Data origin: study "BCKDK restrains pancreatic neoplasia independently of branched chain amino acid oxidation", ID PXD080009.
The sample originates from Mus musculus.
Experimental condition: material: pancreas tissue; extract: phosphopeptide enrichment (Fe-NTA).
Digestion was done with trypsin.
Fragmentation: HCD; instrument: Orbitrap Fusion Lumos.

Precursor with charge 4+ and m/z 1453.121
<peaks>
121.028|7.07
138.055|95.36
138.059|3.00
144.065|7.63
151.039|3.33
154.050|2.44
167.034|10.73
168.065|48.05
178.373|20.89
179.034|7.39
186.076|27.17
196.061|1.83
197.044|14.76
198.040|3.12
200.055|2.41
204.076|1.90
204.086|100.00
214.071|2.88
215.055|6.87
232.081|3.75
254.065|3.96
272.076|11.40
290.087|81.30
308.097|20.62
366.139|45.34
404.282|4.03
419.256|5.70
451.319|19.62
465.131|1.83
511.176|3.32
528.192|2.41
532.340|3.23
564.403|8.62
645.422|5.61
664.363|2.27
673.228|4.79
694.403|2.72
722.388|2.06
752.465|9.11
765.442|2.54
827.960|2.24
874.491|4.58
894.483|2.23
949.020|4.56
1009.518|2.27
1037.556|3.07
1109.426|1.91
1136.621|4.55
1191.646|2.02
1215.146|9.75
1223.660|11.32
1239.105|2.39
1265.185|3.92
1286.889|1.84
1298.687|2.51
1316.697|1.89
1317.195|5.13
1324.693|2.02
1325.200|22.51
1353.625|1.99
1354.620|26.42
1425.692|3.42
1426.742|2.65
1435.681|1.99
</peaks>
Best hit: [TMTpro]-NLINDYVSNQTQGMIK[TMTpro] carrying about 3363 Da of N-glycan of unsettled composition [high]
Neutral mass: 5808.455 Da
Ion assignments: {"oxonium HexNAc fragment": 138.055, "oxonium HexNAc fragment": 144.065, "oxonium HexNAc-2H2O": 168.065, "oxonium HexNAc-H2O": 186.076, "oxonium HexNAc": 204.086, "oxonium NeuGc-H2O": 290.087, "oxonium NeuGc": 308.097, "oxonium HexHexNAc": 366.139, "b1": 419.256, "y1": 451.319, "oxonium Hex2HexNAc": 528.192, "b2": 532.340, "y2": 564.403, "b3": 645.422, "y4": 752.465, "b5": 874.491, "b6": 1037.556, "b7": 1136.621, "b8": 1223.660, "Y1²⁺": 1325.200, "Y2²⁺": 1426.742}